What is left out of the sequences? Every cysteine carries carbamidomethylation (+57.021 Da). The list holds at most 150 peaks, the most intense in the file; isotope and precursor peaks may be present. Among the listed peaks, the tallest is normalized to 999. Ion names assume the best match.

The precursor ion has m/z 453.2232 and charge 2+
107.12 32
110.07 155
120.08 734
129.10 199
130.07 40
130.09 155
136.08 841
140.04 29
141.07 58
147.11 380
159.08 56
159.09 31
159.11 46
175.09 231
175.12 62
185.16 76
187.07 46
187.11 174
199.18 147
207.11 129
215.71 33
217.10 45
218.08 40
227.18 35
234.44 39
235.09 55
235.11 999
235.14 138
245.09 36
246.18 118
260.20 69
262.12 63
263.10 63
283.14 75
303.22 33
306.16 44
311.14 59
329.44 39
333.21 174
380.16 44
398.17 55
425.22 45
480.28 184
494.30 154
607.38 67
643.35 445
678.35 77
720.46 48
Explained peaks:
y1 147.11
y2 246.18
y3 333.21
y4 480.28
y5 643.35
b2 263.10
y1-H2O 129.10
y1-NH3 130.09
b2-H2O 245.09
a2 235.11
a3 398.17
int SV-CO 159.11
int SV 187.11
int FY-CO 283.14
int FY 311.14
imm F 120.08
imm Y 136.08
First choice: DFYFSVK (prob. 99%)
Formula: C45H60N8O12; Mass error: -1.3 ppm; Backbone bonds with an ion: 5 of 6; Source protein: H/ACA ribonucleoprotein complex subunit 1 (GAR1, Q9NY12); Residues: 122-128; Observed mass: 904.432 Da; Order not shown by the fragments: D1-F2

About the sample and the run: organism=Homo sapiens. Sample details: material: tumor tissue; clinical group: adamantinomatous craniopharyngioma. For digestion, trypsin was used. The mass spectrometer used was Q Exactive Plus, with HCD as the fragmentation method.